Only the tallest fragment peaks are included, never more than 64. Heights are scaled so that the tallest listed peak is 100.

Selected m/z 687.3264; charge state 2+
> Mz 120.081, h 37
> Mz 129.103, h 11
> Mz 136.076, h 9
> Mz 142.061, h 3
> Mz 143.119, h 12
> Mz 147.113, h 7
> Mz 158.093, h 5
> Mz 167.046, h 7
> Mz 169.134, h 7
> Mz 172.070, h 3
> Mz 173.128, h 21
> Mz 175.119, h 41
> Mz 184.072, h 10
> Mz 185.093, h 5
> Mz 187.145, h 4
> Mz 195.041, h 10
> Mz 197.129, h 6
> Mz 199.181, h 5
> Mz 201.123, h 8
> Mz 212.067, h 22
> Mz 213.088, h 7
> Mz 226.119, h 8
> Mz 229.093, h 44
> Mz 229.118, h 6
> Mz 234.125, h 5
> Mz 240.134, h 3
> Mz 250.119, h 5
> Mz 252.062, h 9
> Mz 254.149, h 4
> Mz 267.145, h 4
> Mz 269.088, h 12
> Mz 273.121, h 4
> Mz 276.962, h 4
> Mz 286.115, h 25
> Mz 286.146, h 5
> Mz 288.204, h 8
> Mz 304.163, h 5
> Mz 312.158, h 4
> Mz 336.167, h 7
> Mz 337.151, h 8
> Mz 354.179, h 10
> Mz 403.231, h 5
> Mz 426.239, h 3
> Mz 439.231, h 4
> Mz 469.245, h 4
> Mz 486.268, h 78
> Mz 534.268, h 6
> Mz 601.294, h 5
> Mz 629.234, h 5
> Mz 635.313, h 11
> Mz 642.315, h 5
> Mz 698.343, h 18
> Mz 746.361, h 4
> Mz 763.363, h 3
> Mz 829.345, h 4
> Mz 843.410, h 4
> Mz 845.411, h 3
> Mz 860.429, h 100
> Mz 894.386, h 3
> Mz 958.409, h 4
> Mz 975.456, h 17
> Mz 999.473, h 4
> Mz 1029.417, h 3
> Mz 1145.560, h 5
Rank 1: NNGIDPQTMVER
Certainty: 99%
Alternatives: -
Elemental formula: C55H92N18O21S
Calculated monoisotopic mass: 1372.6405 Da
Precursor error: -1.6 ppm
Intensity explained: 47%
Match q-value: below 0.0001
Source protein: Leucine--tRNA ligase (leuS, B4EV14)
Measured neutral mass: 1372.638 Da
Residues the ladder does not order: P6-Q7
Interpreted peaks: y1 175.119, y2 304.163, y3 403.231, y4 534.268, y5 635.313, y7 860.429, y8 975.456, y10 1145.560, b2 229.093, b3 286.115, y1-NH3 158.093, y2-H2O 286.146, y7-NH3 843.410, b2-NH3 212.067, b3-NH3 269.088, int(NG) 172.070, int(DP-CO) 185.093, int(DP) 213.088, int(PQ) 226.119, int(ID) 229.118
Apparently also in the isolation window: TVTHM[+15.9949]QDEAANFPDPVDR/3 at m/z 686.98, with b2 201.123, b4 439.231, y4 486.268, y5 601.294, y6 698.343, b7 829.345, y7 845.411

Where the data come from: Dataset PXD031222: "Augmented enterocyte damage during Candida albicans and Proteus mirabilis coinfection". Species in the dataset: Candida albicans and Proteus mirabilis HI4320. Sample conditions: strain: HI4320; medium: KBM cell culture medium; treatment: none (unconditioned medium); time: 5 h. Digested with trypsin. The experiment used Q Exactive HF as its mass spectrometer.